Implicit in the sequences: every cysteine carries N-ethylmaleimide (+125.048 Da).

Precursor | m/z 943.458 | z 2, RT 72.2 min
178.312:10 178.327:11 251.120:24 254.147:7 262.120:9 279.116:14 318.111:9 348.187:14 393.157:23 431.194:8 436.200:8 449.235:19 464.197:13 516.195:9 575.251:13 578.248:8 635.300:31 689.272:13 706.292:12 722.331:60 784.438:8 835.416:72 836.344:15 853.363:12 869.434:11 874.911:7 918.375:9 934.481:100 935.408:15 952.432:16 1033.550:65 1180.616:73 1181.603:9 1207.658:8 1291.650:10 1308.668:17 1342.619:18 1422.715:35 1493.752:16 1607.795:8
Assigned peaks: {"a2": 251.120, "internal FN": 262.120, "b2": 279.116, "y4": 348.187, "b3": 393.157, "a4": 436.200, "y5": 449.235, "b4": 464.197, "y7": 635.300, "b6-NH3": 689.272, "b6": 706.292, "y8": 722.331, "y9": 835.416, "b7-NH3": 836.344, "b7": 853.363, "y10": 934.481, "b8-NH3": 935.408, "b8": 952.432, "y11": 1033.550, "y12": 1180.616, "y13-NH3": 1291.650, "y13": 1308.668, "y14": 1422.715, "y15": 1493.752, "y16": 1607.795}
Putative peptide: MFNANQFVVLSGETGSGK
Confidence: 99%
Calculated mass: 1884.9040 Da | Cleavages seen: 12 of 17

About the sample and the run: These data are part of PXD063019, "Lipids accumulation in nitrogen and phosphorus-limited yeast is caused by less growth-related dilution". Organisms in this study: Yarrowia lipolytica and Rhodotorula toruloides. The proteins underwent trypsin digestion. Fragmented using HCD.